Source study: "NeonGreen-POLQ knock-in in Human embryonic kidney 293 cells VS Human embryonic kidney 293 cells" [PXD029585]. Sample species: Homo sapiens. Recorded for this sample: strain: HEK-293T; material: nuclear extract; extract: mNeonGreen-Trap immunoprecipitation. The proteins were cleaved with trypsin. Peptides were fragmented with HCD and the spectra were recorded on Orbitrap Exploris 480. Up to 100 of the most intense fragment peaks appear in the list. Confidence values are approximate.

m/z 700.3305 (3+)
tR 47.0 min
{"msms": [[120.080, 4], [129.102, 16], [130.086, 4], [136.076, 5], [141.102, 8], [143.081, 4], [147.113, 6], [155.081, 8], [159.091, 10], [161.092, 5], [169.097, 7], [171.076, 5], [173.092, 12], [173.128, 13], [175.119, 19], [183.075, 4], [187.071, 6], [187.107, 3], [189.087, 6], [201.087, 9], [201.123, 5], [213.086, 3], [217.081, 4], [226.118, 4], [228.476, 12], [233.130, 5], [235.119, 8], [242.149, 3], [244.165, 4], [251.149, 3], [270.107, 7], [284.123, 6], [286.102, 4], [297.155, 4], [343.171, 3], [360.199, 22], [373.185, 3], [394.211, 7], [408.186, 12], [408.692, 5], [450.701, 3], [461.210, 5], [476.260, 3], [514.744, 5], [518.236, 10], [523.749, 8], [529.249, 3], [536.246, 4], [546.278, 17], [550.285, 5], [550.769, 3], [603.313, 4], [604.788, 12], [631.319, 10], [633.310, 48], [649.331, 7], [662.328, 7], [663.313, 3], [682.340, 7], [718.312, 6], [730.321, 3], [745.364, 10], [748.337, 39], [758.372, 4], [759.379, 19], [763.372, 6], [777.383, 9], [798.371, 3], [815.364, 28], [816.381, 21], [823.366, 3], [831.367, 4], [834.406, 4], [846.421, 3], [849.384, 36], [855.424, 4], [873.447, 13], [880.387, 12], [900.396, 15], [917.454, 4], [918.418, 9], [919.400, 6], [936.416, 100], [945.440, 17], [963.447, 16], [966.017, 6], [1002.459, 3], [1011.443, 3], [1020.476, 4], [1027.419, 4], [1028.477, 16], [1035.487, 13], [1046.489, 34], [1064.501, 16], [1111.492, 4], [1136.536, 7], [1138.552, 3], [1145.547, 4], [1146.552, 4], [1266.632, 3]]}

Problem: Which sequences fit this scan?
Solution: EATPHLQGETVSTDSWGQR [99%]

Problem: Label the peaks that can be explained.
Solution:
mz,ion
175.119,y1
360.199,y3
546.278,y4
633.310,y5
748.337,y6
849.384,y7
936.416,y8
1035.487,y9
1136.536,y10
201.087,b2
536.246,b5
649.331,b6
777.383,b7
834.406,b8
963.447,b9
1064.501,b10
343.171,y3-NH3
529.249,y4-NH3
730.321,y6-H2O
831.367,y7-H2O
183.075,b2-H2O
284.123,b3-H2O
518.236,b5-H2O
631.319,b6-H2O
759.379,b7-H2O
945.440,b9-H2O
1046.489,b10-H2O
523.749,b10-H2O++
1146.552,b11-NH3
173.092,a2
161.092,int(ST-CO)
169.097,int(VS-H2O)
171.076,int(ST-H2O)
173.128,int(TV-CO)
187.071,int(GE)
187.107,int(VS)
189.087,int(ST)
201.123,int(TV)
217.081,int(TD)
235.119,int(PH)
242.149,int(LQ)
251.149,int(HL)
476.260,int(PHLQ)
662.328,int(PHLQGE)
159.091,immonium W

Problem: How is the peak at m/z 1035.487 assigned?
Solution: The ion at m/z 1035.487 is y9, corresponding to the last 9 residues (VSTDSWGQR), charge 1+.

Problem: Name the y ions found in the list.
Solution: y1, y3, y4, y5, y6, y7, y8, y9 and y10.

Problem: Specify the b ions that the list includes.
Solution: b2, b5, b6, b7, b8, b9 and b10.